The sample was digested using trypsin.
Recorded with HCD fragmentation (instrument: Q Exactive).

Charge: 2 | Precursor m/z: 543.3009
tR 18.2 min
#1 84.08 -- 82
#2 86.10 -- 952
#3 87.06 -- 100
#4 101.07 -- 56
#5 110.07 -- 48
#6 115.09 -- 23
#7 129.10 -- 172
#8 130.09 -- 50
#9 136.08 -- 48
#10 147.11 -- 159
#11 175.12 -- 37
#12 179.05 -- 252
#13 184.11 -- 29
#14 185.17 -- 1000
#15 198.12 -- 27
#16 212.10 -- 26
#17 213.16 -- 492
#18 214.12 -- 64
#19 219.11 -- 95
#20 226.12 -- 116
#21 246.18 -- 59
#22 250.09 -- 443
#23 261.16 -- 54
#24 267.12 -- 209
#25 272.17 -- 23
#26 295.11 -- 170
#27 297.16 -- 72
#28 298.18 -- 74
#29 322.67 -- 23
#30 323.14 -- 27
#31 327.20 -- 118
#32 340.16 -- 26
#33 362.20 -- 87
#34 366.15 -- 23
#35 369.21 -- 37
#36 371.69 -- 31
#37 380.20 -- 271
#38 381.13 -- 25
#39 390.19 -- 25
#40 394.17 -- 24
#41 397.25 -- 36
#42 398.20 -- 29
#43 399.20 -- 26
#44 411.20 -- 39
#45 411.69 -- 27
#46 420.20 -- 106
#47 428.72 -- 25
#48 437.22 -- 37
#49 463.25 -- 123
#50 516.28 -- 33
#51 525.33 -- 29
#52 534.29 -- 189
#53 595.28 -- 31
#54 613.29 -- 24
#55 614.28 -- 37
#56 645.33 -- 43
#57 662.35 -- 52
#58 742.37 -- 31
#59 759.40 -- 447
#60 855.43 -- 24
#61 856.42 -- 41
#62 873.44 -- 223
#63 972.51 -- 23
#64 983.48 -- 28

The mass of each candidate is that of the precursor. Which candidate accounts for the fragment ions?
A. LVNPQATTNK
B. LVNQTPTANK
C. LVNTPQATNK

Answer: A (LVNPQATTNK).

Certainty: high, 99%
Interpreted peaks: 84.08 imm. K-NH3, 86.10 imm. L/I, 87.06 imm. N, 101.07 imm. Q, 129.10 y1-H2O, 130.09 y1-NH3, 147.11 y1, 184.11 internal-NP-CO, 185.17 a2, 198.12 internal-PQ-CO, 212.10 internal-NP, 213.16 b2, 214.12 internal-VN, 226.12 internal-PQ, 261.16 y2, 297.16 internal-PQA, 322.67 y6-H2O++, 327.20 b3, 340.16 internal-NPQ, 362.20 y3, 371.69 y7-NH3++, 380.20 y7++, 398.20 internal-PQAT, 411.20 internal-NPQA, 428.72 y8-NH3++, 437.22 y8++, 463.25 y4, 516.28 y5-H2O, 534.29 y5, 613.29 internal-PQATTN, 662.35 y6, 742.37 y7-NH3, 759.40 y7, 855.43 y8-H2O, 856.42 y8-NH3, 873.44 y8, 972.51 y9